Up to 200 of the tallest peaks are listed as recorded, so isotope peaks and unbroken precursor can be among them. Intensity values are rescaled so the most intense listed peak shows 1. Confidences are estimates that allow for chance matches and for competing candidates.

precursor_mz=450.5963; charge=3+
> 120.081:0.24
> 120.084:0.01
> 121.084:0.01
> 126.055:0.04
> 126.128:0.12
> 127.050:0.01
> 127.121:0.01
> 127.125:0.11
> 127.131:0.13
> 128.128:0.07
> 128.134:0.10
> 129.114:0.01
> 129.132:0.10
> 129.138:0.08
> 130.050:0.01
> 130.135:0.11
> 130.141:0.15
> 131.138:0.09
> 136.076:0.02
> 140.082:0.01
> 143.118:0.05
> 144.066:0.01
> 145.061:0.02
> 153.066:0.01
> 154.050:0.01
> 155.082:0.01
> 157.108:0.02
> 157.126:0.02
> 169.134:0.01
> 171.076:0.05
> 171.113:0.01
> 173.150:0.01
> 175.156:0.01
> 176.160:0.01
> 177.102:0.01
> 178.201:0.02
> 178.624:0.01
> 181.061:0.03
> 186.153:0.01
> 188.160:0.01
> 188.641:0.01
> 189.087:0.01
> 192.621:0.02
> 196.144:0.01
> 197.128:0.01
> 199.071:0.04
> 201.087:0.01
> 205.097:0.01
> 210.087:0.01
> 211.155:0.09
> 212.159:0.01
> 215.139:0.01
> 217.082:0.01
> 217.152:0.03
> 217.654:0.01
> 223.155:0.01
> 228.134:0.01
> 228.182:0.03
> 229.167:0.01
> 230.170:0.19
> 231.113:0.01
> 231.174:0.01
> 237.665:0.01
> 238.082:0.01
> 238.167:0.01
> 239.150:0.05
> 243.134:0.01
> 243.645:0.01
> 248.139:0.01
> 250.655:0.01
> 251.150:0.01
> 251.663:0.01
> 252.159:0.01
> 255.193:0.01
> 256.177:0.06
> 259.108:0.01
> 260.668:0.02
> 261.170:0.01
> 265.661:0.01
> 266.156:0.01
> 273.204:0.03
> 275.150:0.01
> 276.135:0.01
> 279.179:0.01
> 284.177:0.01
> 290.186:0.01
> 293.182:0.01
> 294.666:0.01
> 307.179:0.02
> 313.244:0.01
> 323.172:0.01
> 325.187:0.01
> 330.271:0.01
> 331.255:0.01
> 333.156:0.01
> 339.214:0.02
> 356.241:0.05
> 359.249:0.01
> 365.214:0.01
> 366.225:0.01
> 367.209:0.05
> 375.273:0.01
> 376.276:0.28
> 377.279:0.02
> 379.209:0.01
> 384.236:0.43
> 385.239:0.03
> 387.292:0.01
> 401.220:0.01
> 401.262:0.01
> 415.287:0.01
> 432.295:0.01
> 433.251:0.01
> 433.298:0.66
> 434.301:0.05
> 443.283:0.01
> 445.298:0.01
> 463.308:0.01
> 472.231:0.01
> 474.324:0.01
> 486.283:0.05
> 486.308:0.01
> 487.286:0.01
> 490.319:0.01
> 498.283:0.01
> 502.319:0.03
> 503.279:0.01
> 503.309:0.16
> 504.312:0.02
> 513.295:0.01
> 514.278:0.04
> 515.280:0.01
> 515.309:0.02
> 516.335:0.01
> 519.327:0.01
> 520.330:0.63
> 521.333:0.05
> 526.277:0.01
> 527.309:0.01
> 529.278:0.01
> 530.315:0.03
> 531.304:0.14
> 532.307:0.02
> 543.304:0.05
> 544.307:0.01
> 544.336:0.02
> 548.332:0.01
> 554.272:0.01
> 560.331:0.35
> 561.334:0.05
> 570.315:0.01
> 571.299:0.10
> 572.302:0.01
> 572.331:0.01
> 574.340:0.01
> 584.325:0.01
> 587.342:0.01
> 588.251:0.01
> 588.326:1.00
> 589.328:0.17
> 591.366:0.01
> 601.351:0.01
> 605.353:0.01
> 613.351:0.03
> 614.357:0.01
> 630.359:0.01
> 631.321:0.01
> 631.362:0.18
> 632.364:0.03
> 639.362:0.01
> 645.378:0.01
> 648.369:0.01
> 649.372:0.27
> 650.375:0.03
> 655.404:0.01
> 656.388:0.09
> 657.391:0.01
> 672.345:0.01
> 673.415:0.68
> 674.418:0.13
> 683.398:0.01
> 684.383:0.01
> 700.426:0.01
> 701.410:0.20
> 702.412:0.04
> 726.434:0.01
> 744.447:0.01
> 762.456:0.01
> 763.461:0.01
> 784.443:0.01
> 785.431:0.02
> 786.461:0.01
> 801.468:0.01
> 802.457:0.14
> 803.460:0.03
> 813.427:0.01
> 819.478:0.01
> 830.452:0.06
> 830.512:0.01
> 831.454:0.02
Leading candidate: RVQFGIESGK(tmt) 0.99
Modified residues: a TMT 6/10/11-plex tag on K10
Molecular formula: C57[13C]4H101N16[15N]O17
Theoretical neutral mass: 1348.7666 Da
Bonds covered: 8 of 9
From protein: Pyruvate kinase PKLR (Pklr, P53657)
Protein's organism: Mus musculus
Annotated peaks: b2-NH3²⁺ (120.081); reporter (126.128); int(SG-H2O) (127.050); reporter (127.121); reporter (127.125); reporter (127.131); reporter (128.128); reporter (128.134); immonium R (129.114); reporter (129.132); reporter (129.138); reporter (130.135); reporter (130.141); reporter (131.138); int(GI-CO) (143.118); int(SG) (145.061); int(GI) (171.113); int(FG-CO) (177.102); y1²⁺ (188.641); int(ES-CO) (189.087); b3²⁺ (192.621); int(ES-H2O) (199.071); int(FG) (205.097); int(IE-CO) (215.139); int(ES) (217.082); y2²⁺ (217.152); y2²⁺ M+1 (217.654); int(VQ) (228.134); a2 (228.182); tag ion (230.170); tag ion M+1 (231.174); b2-NH3 (239.150); int(IE) (243.134); int(QF-CO) (248.139); y3-H2O²⁺ (251.663); y3-NH3²⁺ (252.159); b2 (256.177); y3²⁺ (260.668); y3²⁺ M+1 (261.170); b4²⁺ (266.156); int(QF) (276.135); b5²⁺ (294.666); y4²⁺ (325.187); int(QFG) (333.156); a3 (356.241); y1-NH3 (359.249); b3-H2O (366.225); b3-NH3 (367.209); y1 (376.276); y1 M+1 (377.279); b3 (384.236); b3 M+1 (385.239); y2-H2O (415.287); y2 (433.298); y2 M+1 (434.301); y3-H2O (502.319); a4 (503.309); a4 M+1 (504.312); b4-H2O (513.295); b4-NH3 (514.278); b4-NH3 M+1 (515.280); y3 (520.330); y3 M+1 (521.333); b4 (531.304); b4 M+1 (532.307); a5 (560.331); a5 M+1 (561.334); b5-H2O (570.315); b5-NH3 (571.299); b5-NH3 M+1 (572.302); b5 (588.326); b5 M+1 (589.328); y4-H2O (631.362); y4-H2O M+1 (632.364); y4 (649.372); y4 M+1 (650.375); a6 (673.415); a6 M+1 (674.418); b6-H2O (683.398); b6-NH3 (684.383); b6 (701.410); b6 M+1 (702.412); y5-H2O (744.447); y5 (762.456); y5 M+1 (763.461); y6-H2O (801.468); y6-NH3 (802.457); y6-NH3 M+1 (803.460); b7-NH3 (813.427); y6 (819.478); b7 (830.452); b7 M+1 (831.454)

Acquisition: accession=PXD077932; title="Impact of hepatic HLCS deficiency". Sampled organism(s): Mus musculus. The sample: run type: fraction series; material: liver; genotype: Hlcs floxed; time: 24 h fasted; tmt mix: eGFP-injected control and iCre-injected Hlcs liver knockout; fraction: 16. The enzyme used for digestion was trypsin. Spectra were acquired by HCD fragmentation; the instrument was Orbitrap Fusion Lumos.